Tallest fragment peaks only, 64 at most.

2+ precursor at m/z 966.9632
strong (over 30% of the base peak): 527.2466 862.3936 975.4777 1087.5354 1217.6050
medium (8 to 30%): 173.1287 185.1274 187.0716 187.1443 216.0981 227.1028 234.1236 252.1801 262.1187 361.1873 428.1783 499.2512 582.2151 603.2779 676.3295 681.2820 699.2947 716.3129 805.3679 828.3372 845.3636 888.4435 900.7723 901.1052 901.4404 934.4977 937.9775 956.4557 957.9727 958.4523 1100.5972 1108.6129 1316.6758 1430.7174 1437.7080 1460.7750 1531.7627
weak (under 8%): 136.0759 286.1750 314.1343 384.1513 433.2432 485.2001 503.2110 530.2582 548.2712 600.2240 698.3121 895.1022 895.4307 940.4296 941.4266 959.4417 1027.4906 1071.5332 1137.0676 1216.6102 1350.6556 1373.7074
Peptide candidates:
1. GESQTNVEIIGEQDFTR[Label:13C(6)15N(4)] (99%)
Modifications: a heavy SILAC label on R17
Formula: C74[13C]6H127N19[15N]4O32
Precursor error: +0.9 ppm
Explained intensity: 48%
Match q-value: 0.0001
Protein: T-complex protein 1 subunit gamma (CCT3, P48605)
Neutral mass: 1931.912 Da
Ion assignments:
  185.1274 y1
  187.0716 b2
  216.0981 SQ internal
  286.1750 y2
  384.1513 b4-H2O
  433.2432 y3
  485.2001 b5-H2O
  503.2110 b5
  530.2582 y4-H2O
  548.2712 y4
  600.2240 b6-NH3
  676.3295 y5
  698.3121 b7-H2O
  699.2947 b7-NH3
  805.3679 y6
  828.3372 b8-NH3
  845.3636 b8
  862.3936 y7
  940.4296 b9-H2O
  941.4266 b9-NH3
  958.4523 b9
  975.4777 y8
  1071.5332 b10
  1217.6050 y10
  1316.6758 y11
  1430.7174 y12
  1531.7627 y13

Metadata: The sample analysed here came from Drosophila melanogaster. Peptides were produced with trypsin as the protease. The peptide ions were fragmented by HCD; the mass spectrometer was Q Exactive Plus.